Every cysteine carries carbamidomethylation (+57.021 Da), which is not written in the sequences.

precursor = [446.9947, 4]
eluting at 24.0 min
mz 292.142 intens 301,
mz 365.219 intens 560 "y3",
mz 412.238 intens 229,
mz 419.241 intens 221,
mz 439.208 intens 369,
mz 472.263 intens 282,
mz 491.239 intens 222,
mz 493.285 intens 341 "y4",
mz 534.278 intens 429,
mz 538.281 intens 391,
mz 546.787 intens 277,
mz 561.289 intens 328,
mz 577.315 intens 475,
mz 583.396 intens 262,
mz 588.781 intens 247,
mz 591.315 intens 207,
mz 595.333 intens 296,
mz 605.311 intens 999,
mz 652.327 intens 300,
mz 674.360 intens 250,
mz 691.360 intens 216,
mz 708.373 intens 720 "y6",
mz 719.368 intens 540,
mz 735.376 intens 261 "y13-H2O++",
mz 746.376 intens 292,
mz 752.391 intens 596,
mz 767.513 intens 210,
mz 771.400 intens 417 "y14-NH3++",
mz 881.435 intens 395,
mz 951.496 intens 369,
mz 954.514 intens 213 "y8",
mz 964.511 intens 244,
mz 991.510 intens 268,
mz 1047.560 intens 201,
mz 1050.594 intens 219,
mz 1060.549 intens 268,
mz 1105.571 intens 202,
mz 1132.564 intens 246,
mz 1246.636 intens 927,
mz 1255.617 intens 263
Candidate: IIANKPGHFVNTQFAK (confidence 90%)
Mods: none | Bond coverage: 4 of 15 | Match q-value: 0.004 | Measured neutral mass: 1783.950 Da | Order taken from the database: I1-H8, F9-V10, N11-T12, F14-K16

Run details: In terms of species, the sample is from Flavobacterium johnsoniae. Proteins were cut into peptides with trypsin. MS instrument: timsTOF Pro.